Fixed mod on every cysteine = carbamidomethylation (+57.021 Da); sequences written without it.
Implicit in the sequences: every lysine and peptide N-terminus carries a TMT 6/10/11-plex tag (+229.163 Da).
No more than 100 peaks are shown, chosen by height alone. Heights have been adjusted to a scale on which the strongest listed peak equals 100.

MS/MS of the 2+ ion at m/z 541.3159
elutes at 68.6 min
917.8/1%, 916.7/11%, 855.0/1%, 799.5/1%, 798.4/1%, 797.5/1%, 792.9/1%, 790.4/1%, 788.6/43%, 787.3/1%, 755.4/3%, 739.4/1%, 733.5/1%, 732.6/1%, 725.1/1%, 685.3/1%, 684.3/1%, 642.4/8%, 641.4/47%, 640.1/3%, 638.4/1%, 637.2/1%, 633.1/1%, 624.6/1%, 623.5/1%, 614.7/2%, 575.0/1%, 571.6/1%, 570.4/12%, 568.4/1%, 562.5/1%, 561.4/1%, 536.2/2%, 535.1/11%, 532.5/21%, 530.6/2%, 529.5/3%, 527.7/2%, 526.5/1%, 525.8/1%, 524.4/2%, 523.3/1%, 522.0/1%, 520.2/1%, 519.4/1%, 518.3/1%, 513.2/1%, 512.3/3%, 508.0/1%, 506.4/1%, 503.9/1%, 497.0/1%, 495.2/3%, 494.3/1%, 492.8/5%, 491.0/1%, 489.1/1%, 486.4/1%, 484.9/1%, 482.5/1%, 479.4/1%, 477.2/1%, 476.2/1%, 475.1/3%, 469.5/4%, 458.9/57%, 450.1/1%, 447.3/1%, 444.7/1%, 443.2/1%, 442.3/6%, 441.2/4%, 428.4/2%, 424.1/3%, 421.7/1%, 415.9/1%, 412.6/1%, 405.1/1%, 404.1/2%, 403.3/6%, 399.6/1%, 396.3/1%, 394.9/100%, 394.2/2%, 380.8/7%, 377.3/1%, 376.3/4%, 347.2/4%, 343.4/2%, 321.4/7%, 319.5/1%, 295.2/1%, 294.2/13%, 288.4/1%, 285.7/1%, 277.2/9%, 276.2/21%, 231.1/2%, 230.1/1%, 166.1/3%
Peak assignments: 166.1 [y(1) +F] | 294.2 [y(2) +Q] | 441.2 [y(3) +F] | 512.3 [y(4) +A] | 343.4 [b(1) +L] | 442.3 [b(2) +V] | 570.4 [b(3) +Q] | 641.4 [b(4) +A] | 788.6 [b(5) +F] | 916.7 [b(6) +Q] | 276.2 [y(2)-H2O] | 424.1 [y(3)-NH3] | 495.2 [y(4)-NH3] | 532.5 [precursor-H2O^2] | 443.2 [b(2) isotope] | 513.2 [y(4) isotope] | 642.4 [b(4) isotope] | 917.8 [b(6) isotope]
Suggested sequence: LVQAFQF (confidence 0.99)
Modifications: only the fixed ones; Chemical formula: C50[13C]4H81N10[15N]O12; Share of listed intensity explained: 41%; Bond coverage: 6 of 6; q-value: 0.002; Organism: Homo sapiens; Neutral mass: 1080.617 Da

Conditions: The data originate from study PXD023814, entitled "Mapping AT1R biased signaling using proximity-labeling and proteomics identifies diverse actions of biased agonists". Sample source (organism): Homo sapiens. The sample: material: cells (streptavidin-enriched proximity-labeled proteins); genotype: doxycycline-inducible AT1R-APEX overexpression; extract: biotin-streptavidin enrichment; method: TMT multiplexed labeling, Orbitrap. Protein digestion was performed with trypsin. Fragmentation by CID. The fragment scans are low resolution (about ±0.5 m/z).